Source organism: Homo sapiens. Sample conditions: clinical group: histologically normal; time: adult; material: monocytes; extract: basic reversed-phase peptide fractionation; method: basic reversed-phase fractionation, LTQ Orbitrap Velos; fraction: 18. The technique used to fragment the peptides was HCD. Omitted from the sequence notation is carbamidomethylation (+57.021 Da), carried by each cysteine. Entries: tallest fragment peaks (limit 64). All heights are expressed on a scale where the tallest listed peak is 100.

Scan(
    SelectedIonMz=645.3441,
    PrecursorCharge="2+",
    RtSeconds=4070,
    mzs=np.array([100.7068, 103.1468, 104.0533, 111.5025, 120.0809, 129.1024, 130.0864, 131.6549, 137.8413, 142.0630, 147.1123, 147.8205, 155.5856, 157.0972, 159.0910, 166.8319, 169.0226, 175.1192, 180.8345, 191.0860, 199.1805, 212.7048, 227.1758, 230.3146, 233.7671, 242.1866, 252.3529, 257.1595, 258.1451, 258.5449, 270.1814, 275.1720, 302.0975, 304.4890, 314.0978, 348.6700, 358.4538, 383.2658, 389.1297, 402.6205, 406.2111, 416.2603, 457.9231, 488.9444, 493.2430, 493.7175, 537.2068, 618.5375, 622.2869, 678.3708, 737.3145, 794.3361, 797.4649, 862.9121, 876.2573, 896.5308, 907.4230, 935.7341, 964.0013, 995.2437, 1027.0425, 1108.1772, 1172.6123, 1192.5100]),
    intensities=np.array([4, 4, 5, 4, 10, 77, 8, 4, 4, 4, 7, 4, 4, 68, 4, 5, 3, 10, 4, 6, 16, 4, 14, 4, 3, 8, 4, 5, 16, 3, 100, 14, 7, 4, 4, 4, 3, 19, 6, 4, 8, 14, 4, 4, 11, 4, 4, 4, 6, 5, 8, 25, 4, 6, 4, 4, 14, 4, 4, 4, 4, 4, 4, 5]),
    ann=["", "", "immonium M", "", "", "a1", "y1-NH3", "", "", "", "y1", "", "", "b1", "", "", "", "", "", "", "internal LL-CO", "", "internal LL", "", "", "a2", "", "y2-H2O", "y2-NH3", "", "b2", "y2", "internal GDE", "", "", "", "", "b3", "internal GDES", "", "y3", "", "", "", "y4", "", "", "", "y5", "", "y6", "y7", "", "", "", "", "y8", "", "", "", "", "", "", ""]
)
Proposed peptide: [+43.0058]-LLLLGDESMQK
Estimated confidence: 0.99
Formula: C55H96N14O19S | Mass error: +3.1 ppm | Organism: Homo sapiens | Order taken from the database: none